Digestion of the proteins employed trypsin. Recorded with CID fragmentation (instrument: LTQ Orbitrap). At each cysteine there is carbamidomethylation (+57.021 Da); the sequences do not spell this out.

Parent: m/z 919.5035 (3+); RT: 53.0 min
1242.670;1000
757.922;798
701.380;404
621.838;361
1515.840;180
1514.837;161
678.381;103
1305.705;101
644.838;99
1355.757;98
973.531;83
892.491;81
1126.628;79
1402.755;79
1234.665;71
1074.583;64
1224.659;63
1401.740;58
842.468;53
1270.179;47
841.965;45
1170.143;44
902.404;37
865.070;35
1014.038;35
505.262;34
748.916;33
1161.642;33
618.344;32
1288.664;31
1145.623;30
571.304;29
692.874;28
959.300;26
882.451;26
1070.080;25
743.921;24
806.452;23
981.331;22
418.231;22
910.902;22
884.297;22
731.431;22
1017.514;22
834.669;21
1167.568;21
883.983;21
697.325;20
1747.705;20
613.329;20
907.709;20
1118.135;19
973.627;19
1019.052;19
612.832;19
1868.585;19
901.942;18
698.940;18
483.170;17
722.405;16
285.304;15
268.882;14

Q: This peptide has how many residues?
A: 25 amino acid residues.

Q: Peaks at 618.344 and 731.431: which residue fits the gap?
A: gap=113.087; residue=leucine or isoleucine (L/I); residue mass=113.084

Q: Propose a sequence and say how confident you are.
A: RPIAEIQFADFILPATNQIISEAAK
Conf.: good, 90%
Lower-ranked matches: PRIAEIQFADFILPATNQIISEAAK (speculative, 5%)

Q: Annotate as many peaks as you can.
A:
| m/z | ion |
|---|---|
| 418.231 | y4 |
| 505.262 | y5 |
| 571.304 | b10(2+) |
| 612.832 | y12-H2O(2+) |
| 613.329 | y12-NH3(2+) |
| 618.344 | y6 |
| 621.838 | y12(2+) |
| 644.838 | b11(2+) |
| 678.381 | y13(2+) |
| 692.874 | b12-NH3(2+) |
| 701.380 | b12(2+) |
| 731.431 | y7 |
| 748.916 | b13-H2O(2+) |
| 757.922 | b13(2+) |
| 806.452 | b14(2+) |
| 841.965 | b15(2+) |
| 842.468 | y8-NH3 |
| 883.983 | b16-NH3(2+) |
| 892.491 | b16(2+) |
| 973.531 | y9 |
| 1070.080 | b19(2+) |
| 1074.583 | y10 |
| 1126.628 | b20(2+) |
| 1145.623 | y11 |
| 1170.143 | b21(2+) |
| 1224.659 | y12-H2O |
| 1234.665 | b22(2+) |
| 1242.670 | y12 |
| 1270.179 | b23(2+) |
| 1288.664 | b11 |
| 1305.705 | b24(2+) |
| 1355.757 | y13 |
| 1514.837 | b13 |
| 1515.840 | b13+i |

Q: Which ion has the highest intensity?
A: m/z 1242.670, ion y12, the last 12 residues (PATNQIISEAAK), charge 1+.

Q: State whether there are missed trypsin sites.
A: None present.

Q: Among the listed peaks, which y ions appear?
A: y4, y5, y6, y7, y9, y10, y11, y12 and y13.

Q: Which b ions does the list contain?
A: b10, b11, b12, b13, b14, b15, b16, b19, b20, b21, b22, b23 and b24.